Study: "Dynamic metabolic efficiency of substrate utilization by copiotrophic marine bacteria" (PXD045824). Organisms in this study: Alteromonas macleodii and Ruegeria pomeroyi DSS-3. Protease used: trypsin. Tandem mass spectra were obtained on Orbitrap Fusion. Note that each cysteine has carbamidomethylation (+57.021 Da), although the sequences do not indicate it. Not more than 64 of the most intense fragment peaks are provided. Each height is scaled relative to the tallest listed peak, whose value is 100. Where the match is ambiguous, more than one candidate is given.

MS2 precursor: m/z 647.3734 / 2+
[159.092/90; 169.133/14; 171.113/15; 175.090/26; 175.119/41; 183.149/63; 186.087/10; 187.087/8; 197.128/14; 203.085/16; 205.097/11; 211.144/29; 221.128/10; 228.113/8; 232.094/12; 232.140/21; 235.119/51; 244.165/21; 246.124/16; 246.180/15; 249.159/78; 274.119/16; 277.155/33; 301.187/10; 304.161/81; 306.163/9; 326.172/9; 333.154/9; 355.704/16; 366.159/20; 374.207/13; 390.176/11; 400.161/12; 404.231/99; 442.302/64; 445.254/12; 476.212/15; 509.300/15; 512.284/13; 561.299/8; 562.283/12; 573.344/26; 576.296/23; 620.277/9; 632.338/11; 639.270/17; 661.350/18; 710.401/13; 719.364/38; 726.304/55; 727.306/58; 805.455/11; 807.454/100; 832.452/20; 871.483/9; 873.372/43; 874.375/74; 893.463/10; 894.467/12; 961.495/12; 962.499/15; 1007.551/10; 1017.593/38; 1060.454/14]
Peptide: IYPLPHMPVVK (prob. 99%)
Elemental formula: C63H100N14O13S; Calculated monoisotopic mass: 1292.7315 Da; Explained intensity: 35%; Bond coverage: 7 of 10; Protein: Succinate dehydrogenase iron-sulfur subunit (sdhB, Q5LXE7); Order taken from the database: I1-Y2, P8-V9, V10-K11
Fragment annotation: 246.18 [y2+], 249.16 [a2+], 277.16 [b2+], 355.70 [y6++], 366.16 [internal PHM], 374.21 [b3+], 404.23 [y7++], 442.30 [y4+], 445.25 [internal PLPH], 509.30 [y9++], 562.28 [internal PHMPV], 573.34 [y5+], 576.30 [internal PLPHM], 661.35 [internal PHMPVV], 710.40 [y6+], 807.45 [y7+], 1017.59 [y9+]
Another precursor seems to contribute: FGQELSALTDGR, charge 2, m/z 647.32; its peaks: 175.12 [y1+], 205.10 [b2+], 232.14 [y2+], 333.15 [b3+], 561.30 [y5+], 632.34 [y6+], 719.36 [y7+], 832.45 [y8+], 961.50 [y9+]